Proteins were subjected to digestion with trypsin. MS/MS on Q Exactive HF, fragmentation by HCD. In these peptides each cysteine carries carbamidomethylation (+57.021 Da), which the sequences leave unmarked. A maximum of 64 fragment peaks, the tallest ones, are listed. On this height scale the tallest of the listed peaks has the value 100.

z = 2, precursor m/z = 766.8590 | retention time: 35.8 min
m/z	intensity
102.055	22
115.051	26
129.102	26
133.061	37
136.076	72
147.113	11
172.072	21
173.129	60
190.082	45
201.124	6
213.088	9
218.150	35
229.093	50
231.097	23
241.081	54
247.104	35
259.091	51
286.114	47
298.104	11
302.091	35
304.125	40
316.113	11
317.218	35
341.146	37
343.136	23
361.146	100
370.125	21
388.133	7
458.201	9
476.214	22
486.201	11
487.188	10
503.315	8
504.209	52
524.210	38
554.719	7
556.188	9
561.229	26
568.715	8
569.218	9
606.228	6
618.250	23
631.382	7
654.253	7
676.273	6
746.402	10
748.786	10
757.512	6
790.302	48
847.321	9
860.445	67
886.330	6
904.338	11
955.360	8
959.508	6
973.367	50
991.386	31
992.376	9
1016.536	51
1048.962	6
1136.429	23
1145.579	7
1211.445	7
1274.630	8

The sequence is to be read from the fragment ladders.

The precursor ion at m/z 766.8590 carries charge 2+, so its neutral mass is 1531.703 Da.

The y-ion series, read from the C-terminus, with a start of 19.018 (water plus a proton):
y1 147.113: +128.095 = K
y2 218.150: +71.037 = A
y3 317.218: +99.068 = V
y ion 503.315: +186.097 = a gap that could be W, or S + V
y ion 631.382: +128.067 = Q
y ion 746.402: +115.020 = D
y ion 860.445: +114.043 = N
y ion 959.508: +99.063 = V
y ion 1016.536: +57.028 = G
y ion 1145.579: +129.043 = E
y ion 1274.630: +129.051 = E
From the last y ion to the intact peptide (MH+): 258.08 = perhaps E + E

b ladder (N-terminus first), start = proton (1.007):
b2 259.091: +258.084 = perhaps E + E
b3 388.133: +129.042 = E

These singly charged ions give only part of the sequence: [258.084 Da]EEGVNDQ[186.097 Da]VAK.

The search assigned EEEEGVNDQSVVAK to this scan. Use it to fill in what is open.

Gap 258.084 -> EE (258.085)
Gap 186.097 -> SV (186.100)
The peptide's calculated mass is 1531.700 Da.

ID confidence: confident
Peak identities: y1+ +K 147.113, y2+ +A 218.150, y3+ +V 317.218, y5+ +SV 503.315, y6+ +Q 631.382, y7+ +D 746.402, y8+ +N 860.445, y9+ +V 959.508, y10+ +G 1016.536, y11+ +E 1145.579, y12+ +E 1274.630, b2+ +EE 259.091, b3+ +E 388.133, y1-H2O+ 129.102, y2-NH3+ 201.124, b2-H2O+ 241.081, b3-H2O+ 370.125, b5-H2O+ 556.188, a1+ 102.055, a2+ 231.097, EEG-H2O internal 298.104, EEG internal 316.113